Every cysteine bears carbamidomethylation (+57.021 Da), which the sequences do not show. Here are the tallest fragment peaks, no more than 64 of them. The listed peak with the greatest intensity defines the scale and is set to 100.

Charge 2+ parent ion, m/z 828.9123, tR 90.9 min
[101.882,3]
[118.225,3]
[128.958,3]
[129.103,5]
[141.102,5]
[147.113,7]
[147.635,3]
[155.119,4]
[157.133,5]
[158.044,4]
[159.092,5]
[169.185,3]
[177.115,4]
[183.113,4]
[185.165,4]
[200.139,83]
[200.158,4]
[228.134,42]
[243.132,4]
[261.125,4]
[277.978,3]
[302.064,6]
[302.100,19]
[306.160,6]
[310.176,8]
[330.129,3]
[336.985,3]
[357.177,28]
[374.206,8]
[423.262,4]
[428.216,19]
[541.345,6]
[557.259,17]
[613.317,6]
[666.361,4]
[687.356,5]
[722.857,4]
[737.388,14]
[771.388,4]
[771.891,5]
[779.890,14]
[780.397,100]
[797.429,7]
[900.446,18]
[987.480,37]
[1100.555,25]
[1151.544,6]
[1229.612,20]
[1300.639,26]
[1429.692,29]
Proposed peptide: NIEAELSYANELYK (confident, 99%)
Mass error: +3.5 ppm | Intensity explained: 60% | Bonds covered: 11 of 13 | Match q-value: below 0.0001 | Order not shown by the fragments: A9-E11
Annotation:
  129.103 y(1)-18
  147.113 y(1)
  200.139 a(2)
  228.134 b(2)
  243.132 internal-IE
  310.176 y(2)
  330.129 internal-EAE
  357.177 b(3)
  423.262 y(3)
  428.216 b(4)
  557.259 b(5)
  737.388 y(6)
  771.891 y(13)^2+
  900.446 y(7)
  987.480 y(8)
  1100.555 y(9)
  1229.612 y(10)
  1300.639 y(11)
  1429.692 y(12)

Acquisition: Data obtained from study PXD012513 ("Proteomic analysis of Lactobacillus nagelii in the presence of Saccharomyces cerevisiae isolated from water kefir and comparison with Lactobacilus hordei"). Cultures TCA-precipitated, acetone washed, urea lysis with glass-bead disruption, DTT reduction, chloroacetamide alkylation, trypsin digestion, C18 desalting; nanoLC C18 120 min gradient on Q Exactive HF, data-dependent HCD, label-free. Conditions of this sample: organism: Liquorilactobacillus hordei; strain: TMW 1.1822; material: whole culture cells; treatment: none (single culture); time: 10 hour; medium: water kefir medium. Protein cleavage by trypsin. Fragmentation: HCD; instrument: Q Exactive HF.